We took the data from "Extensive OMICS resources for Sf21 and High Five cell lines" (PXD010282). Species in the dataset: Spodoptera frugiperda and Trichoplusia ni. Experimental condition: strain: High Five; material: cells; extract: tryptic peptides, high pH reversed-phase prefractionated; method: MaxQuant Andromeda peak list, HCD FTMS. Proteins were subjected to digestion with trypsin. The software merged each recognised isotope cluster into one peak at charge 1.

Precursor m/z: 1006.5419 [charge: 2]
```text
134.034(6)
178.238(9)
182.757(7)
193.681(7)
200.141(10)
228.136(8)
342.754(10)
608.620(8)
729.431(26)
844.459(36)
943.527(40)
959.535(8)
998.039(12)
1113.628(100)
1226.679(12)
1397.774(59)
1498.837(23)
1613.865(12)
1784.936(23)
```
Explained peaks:
y6	729.431
y7 +D	844.459
y8 +V	943.527
y10 +GL	1113.628
y13 +GNL	1397.774
y14 +T	1498.837
y17 +ATN	1784.936
b2 +QV	228.136
a2	200.141
parent-NH3++	998.039
Candidates:
  QVATNTGNLGLVDQEILAR: 90%
Mods: none | Chemical formula: C85H146N26O30 | Calculated monoisotopic mass: 2011.0698 Da | Error: -0.3 ppm | Matched intensity: 81% | Cleavages seen: 7 of 18 | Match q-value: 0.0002 | Protein match: Abscission/NoCut checkpoint regulator (LOC113506731, A0A7E5WWY3) | Position in protein: 80-98 | Observed mass: 2011.069 Da